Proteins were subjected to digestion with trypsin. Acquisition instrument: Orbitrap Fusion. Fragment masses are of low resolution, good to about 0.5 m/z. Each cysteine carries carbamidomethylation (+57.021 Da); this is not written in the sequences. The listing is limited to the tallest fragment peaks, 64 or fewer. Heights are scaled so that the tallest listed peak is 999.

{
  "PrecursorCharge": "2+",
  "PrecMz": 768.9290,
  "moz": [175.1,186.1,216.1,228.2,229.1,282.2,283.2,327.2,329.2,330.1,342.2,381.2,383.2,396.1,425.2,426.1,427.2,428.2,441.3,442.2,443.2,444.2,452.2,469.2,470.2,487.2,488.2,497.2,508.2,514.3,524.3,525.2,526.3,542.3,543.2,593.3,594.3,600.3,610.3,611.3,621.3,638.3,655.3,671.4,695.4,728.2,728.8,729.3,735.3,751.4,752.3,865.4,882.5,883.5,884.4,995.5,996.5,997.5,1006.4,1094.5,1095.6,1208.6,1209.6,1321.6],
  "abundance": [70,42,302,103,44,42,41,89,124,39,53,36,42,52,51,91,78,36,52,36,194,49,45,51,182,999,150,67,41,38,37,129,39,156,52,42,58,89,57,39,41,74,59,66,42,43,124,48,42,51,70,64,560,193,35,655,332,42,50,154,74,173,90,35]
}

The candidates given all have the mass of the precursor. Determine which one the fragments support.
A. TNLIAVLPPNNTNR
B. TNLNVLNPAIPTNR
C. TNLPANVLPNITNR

Select B (TNLNVLNPAIPTNR).

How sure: 99%
Annotation:
175.1: y(1)
487.2: y(4)
600.3: y(5)
671.4: y(6)
882.5: y(8)
995.5: y(9)
1094.5: y(10)
1208.6: y(11)
216.1: b(2)
329.2: b(3)
443.2: b(4)
542.3: b(5)
655.3: b(6)
469.2: y(4)-H2O
470.2: y(4)-NH3
865.4: y(8)-NH3
425.2: b(4)-H2O
426.1: b(4)-NH3
524.3: b(5)-H2O
525.2: b(5)-NH3
638.3: b(6)-NH3
752.3: b(7)-NH3
514.3: a(5)
444.2: b(4) isotope
488.2: y(4) isotope
526.3: b(5)-NH3 isotope
543.2: b(5) isotope
883.5: y(8) isotope
996.5: y(9) isotope
1095.6: y(10) isotope
1209.6: y(11) isotope